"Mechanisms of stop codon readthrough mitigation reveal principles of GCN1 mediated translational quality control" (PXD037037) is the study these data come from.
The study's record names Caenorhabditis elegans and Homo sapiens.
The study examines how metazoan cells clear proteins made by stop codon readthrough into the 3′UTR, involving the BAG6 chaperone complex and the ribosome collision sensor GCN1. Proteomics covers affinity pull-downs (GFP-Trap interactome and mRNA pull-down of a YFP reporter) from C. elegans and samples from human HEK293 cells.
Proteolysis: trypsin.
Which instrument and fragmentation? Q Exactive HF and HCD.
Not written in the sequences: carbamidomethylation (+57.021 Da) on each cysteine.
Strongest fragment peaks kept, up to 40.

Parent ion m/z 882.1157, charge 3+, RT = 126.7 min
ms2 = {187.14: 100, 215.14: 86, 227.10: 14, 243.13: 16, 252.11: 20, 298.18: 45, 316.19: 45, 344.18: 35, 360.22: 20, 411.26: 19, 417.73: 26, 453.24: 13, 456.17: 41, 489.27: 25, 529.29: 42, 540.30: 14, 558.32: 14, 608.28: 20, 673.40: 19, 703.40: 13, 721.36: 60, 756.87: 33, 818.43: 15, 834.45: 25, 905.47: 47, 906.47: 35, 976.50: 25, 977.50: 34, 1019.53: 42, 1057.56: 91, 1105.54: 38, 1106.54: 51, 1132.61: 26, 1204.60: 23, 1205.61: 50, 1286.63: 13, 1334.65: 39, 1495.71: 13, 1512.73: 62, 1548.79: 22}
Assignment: HNLENLLANLPENDPTADELRQK
Confidence in the match: 90%
Monoisotopic mass: 2643.3253 Da
Cleavages seen: 10 of 22
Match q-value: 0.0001
Organism: Caenorhabditis elegans
Residues whose order the peaks leave open: H1-N2, L3-N5, P11-E12, N13-D14, P15-D18, E19-K23
Peak annotations: 227.10 [internal-PE]; 243.13 [internal-LE]; 252.11 [b_2]; 417.73 [b_7++]; 453.24 [b_8++]; 456.17 [internal-PEND]; 529.29 [y_9++]; 608.28 [b_5]; 673.40 [y_5]; 721.36 [b_6]; 756.87 [y_13++]; 834.45 [b_7]; 1019.53 [b_9]; 1057.56 [y_9]; 1132.61 [b_10]; 1286.63 [y_11]; 1495.71 [y_13-NH3]; 1512.73 [y_13]
Looks chimeric with: TITLEVEASDTIENVK, charge 2, m/z 881.46; its peaks: 215.14 [b_2]; 316.19 [b_3]; 360.22 [y_3]; 489.27 [y_4]; 558.32 [b_5]; 703.40 [y_6]; 818.43 [y_7]; 976.50 [y_9]; 1105.54 [y_10]; 1204.60 [y_11]